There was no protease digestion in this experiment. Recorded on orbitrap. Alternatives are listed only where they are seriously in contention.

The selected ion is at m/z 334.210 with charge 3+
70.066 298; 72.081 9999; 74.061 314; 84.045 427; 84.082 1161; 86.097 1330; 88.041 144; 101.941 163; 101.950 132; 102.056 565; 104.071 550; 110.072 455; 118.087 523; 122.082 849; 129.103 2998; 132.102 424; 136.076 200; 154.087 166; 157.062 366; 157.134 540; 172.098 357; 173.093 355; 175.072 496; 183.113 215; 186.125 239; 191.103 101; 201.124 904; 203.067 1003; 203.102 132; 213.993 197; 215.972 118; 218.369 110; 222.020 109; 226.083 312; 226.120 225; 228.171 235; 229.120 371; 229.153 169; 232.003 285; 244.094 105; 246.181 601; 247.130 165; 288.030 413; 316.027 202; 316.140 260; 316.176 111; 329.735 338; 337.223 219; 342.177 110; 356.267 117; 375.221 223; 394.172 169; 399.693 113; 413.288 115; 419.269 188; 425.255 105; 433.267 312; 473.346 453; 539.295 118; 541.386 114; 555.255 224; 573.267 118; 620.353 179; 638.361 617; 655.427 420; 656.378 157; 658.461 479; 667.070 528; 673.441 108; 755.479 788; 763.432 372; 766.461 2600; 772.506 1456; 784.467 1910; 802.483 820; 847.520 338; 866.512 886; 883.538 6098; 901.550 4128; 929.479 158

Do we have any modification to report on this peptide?
None.

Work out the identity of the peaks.
118.087 y1 +V, 246.181 y2 +K, 473.346 y4 +KV, 658.461 y6 +GK, 329.735 y6++, 772.506 y7 +N, 901.550 y8 +E, 229.120 b2 +VE, 656.378 b6, 883.538 b8 +VK, 228.171 y2-H2O, 229.153 y2-NH3, 755.479 y7-NH3, 638.361 b6-H2O, 866.512 b8-NH3, 433.267 b8-H2O++, 201.124 a2, 186.125 internal GK, 226.083 internal EN-H2O, 244.094 internal EN, 356.267 internal KKV, 413.288 internal GKKV, 72.081 V immonium, 84.045 E-H2O immonium, 84.082 K-NH3 immonium, 102.056 E immonium

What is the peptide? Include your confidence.
VENGKKVKV (0.99)

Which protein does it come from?
Myosin-9 (MYH9, P35579), residues 59 to 67.

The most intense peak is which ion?
m/z 72.081, ion V immonium, the immonium ion of valine.

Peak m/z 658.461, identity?
At m/z 658.461 the ion is y6, which denotes the last 6 residues (GKKVKV), charge 1+.

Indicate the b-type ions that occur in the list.
b2, b6 and b8.